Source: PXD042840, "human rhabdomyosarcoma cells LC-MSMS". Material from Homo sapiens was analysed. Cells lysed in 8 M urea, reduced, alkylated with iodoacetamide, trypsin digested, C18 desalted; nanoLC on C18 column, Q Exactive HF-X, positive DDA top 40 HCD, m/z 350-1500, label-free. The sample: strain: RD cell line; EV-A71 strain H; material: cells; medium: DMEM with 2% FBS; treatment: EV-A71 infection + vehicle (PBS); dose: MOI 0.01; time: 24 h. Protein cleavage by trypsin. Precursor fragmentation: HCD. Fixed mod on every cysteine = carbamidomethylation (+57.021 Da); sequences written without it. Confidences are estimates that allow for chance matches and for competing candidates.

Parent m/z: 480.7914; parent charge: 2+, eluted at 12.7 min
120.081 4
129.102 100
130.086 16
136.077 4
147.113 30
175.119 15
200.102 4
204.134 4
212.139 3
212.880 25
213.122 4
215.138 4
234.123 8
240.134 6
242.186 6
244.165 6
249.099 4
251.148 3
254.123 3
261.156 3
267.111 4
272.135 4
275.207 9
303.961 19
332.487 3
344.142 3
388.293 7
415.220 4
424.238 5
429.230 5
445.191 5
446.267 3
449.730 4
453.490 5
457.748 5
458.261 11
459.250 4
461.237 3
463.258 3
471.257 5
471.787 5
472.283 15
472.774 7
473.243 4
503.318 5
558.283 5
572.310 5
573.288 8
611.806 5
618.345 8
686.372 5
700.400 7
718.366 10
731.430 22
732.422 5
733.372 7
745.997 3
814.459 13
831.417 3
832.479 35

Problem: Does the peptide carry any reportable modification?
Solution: No, none to report.

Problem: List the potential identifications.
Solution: KTIDDLKK
Match probability: 99%

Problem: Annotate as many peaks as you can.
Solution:
  129.10 y1-H2O
  832.48 y7
  147.11 y1
  731.43 y6
  130.09 y1-NH3
  814.46 b7
  458.26 b4
  275.21 y2
  573.29 b5
  618.35 y5
  388.29 y3
  445.19 internal TIDD
  686.37 b6
  503.32 y4
  471.79 p-H2O++
  213.12 b2-NH3
  212.14 b2-H2O
  344.14 internal IDD

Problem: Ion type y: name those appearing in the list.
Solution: y1, y2, y3, y4, y5, y6 and y7.

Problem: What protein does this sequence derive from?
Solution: Unconventional prefoldin RPB5 interactor 1 (URI1, O94763), residues 126 to 133.

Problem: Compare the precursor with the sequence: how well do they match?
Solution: Calculated m/z: 480.7898; error: +3.2 ppm.